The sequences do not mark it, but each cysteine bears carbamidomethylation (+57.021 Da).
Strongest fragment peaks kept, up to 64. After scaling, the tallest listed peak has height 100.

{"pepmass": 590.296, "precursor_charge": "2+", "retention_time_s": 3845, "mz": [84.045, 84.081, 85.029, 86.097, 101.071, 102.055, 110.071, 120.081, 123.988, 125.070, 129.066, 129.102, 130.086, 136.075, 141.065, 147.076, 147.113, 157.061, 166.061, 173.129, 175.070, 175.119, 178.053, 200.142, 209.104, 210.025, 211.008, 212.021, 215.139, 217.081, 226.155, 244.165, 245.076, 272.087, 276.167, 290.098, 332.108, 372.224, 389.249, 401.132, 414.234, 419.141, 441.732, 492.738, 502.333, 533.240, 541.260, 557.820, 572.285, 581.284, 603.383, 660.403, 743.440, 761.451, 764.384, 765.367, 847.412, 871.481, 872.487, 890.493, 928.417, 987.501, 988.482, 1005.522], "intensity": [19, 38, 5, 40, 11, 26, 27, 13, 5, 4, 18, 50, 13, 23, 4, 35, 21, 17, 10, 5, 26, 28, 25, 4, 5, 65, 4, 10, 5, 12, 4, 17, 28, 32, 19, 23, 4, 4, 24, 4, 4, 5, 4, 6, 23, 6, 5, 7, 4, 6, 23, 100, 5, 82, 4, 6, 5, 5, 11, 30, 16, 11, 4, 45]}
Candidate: SSDETGTLLTR, probability 0.99
PTMs: none | Calculated monoisotopic mass: 1178.5779 Da | Bonds covered: 9 of 10 | From protein: LD45607p (CG31879, Q7KTG0) | Position in protein: 32-42 | Species: Drosophila melanogaster | Measured neutral mass: 1178.577 Da | Residues the ladder does not order: none
What each peak is: y1 at 175.119, y2 at 276.167, y3 at 389.249, y4 at 502.333, y5 at 603.383, y6 at 660.403, y7 at 761.451, y8 at 890.493, y9 at 1005.522, b2 at 175.070, b3 at 290.098, b4 at 419.141, y3-NH3 at 372.224, y7-H2O at 743.440, y8-H2O at 872.487, y9-H2O at 987.501, b2-H2O at 157.061, b3-H2O at 272.087, b4-H2O at 401.132, a2 at 147.076, internal TL at 215.139, internal DE-CO at 217.081, internal DE at 245.076, internal SDE at 332.108, E-H2O immonium at 84.045, L/I immonium at 86.097, E immonium at 102.055

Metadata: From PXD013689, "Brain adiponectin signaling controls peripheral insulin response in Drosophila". The sample under study is from Drosophila melanogaster. The sample: material: whole larvae lysate; extract: anti-Myc immunoprecipitation. Digestion of the proteins employed trypsin. Note that the instrument was Q Exactive.